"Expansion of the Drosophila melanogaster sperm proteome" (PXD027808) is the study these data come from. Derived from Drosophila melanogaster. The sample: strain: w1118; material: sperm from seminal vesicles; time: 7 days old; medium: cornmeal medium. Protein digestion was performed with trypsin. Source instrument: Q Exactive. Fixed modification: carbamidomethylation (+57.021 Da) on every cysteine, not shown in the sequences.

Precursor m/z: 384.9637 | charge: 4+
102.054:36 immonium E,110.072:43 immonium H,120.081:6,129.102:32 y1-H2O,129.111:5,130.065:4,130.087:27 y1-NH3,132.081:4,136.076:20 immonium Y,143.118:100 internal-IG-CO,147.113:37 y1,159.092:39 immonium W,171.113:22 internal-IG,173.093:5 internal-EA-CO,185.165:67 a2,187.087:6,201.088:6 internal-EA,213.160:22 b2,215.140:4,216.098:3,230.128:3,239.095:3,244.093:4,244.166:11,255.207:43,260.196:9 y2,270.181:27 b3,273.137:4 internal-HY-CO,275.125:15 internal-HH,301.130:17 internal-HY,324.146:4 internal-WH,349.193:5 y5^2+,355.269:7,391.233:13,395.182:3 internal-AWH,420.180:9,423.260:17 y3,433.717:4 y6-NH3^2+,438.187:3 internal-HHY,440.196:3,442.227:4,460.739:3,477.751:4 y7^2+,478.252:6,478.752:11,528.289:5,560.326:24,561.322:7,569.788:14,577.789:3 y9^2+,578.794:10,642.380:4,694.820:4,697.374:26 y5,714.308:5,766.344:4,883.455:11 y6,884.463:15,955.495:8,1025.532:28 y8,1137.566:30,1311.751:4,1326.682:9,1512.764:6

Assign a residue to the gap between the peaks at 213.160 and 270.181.
Gap of 57.021 observed, consistent with residue mass 57.021 for glycine (G).

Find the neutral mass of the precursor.
Multiplying (m/z − 1.00728) by 4 gives a neutral mass of 1535.826 Da.

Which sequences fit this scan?
VIGLEAAWHHYLK
Certainty: 99%
Other candidates: n/a

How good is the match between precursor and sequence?
Referenced to the computed m/z of 384.9635, the error is +0.5 ppm.

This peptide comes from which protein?
Dynein axonemal heavy chain 2 (kl-2, Q5LJP0), residues 1135 to 1147; the same sequence is also encoded elsewhere (other genes: 1).